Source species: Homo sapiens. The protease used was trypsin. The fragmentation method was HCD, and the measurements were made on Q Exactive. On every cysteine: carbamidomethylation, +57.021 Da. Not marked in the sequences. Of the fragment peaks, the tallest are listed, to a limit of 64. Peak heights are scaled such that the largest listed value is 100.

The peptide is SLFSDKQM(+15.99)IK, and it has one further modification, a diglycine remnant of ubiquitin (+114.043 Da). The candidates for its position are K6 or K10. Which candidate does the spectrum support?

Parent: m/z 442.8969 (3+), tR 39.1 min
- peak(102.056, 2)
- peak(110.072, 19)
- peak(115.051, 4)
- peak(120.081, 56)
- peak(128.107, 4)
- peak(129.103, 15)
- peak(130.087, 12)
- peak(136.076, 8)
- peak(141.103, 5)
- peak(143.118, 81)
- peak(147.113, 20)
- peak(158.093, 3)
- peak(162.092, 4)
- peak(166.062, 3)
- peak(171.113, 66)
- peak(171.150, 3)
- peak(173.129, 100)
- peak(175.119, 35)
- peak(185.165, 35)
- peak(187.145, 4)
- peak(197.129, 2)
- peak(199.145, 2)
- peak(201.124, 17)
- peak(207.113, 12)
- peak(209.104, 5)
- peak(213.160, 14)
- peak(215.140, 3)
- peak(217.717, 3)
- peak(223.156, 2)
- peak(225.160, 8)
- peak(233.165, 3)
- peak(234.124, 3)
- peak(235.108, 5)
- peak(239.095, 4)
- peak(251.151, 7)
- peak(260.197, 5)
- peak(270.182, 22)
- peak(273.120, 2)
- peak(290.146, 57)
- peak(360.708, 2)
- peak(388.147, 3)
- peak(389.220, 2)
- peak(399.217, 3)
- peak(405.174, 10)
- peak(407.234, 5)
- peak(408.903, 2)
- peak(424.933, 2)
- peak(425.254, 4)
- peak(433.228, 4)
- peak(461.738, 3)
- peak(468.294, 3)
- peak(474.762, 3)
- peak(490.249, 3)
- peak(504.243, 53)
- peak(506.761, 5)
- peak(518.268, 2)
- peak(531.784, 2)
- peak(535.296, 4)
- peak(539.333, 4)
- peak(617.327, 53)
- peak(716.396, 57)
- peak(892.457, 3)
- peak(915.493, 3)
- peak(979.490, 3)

On the basis of y1 at 147.113, y2 at 260.197 and y3 at 407.234, the site that fits is K6, not K10. The site turns out to be K6: SLFSDK(+114.04)QM(+15.99)IK.

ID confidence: 0.99
Fragment assignments: 120.08 (imm F), 129.10 (y1-H2O), 130.09 (y1-NH3), 147.11 (y1), 173.13 (a2), 201.12 (b2), 260.20 (y2), 389.22 (y5^2), 407.23 (y3), 490.25 (y7^2), 518.27 (y4-NH3), 535.30 (y4), 892.46 (y6), 915.49 (y7-CH4SO), 979.49 (y7)